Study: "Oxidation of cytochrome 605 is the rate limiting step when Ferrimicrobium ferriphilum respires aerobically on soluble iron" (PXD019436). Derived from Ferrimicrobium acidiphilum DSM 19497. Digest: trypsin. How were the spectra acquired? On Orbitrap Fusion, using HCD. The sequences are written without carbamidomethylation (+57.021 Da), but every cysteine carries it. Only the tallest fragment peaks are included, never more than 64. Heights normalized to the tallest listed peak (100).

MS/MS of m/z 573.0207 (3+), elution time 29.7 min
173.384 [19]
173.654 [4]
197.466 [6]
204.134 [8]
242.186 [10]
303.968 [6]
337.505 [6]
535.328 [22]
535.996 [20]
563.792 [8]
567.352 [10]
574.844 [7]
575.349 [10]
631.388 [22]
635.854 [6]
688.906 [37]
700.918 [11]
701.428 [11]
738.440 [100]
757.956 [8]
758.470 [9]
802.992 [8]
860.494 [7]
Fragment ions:
204.134 → y2+
574.844 → y11++
631.388 → y12++
688.906 → y13++
738.440 → y14++
535.328 → y15+++
242.186 → b2+
700.918 → b13++
860.494 → b8-H2O+
567.352 → p-NH3+++
First choice: LKVDIHTARPGIVIGK
Confidence in the match: very likely
Also possible: -
Mods: none
Calculated mass: 1716.0410 Da
Precursor error: -0.4 ppm
Intensity explained: 66%
Bond coverage: 7 of 15
Taxon: Ferrimicrobium acidiphilum
Residues whose order the peaks leave open: H6-V13, G15-K16